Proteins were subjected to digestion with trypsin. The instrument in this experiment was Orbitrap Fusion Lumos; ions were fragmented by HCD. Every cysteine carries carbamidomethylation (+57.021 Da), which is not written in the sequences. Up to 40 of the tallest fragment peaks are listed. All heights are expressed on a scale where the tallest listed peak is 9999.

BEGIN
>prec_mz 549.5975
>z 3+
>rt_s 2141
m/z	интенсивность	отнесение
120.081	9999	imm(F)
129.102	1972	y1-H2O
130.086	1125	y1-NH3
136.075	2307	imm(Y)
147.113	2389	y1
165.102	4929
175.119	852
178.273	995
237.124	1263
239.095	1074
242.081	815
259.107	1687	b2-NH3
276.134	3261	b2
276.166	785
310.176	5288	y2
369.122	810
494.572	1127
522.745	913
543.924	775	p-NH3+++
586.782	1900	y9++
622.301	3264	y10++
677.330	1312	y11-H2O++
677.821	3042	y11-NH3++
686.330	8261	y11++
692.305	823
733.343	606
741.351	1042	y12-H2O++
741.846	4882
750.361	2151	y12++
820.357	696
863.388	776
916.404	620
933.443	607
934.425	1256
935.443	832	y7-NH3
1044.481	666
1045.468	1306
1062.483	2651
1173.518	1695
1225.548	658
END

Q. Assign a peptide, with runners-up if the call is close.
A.
* FQQAGYRDEIEYK (0.99)

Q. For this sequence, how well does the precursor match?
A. The error is -1.8 ppm, given a calculated m/z of 549.5985.

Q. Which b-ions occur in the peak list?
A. b2.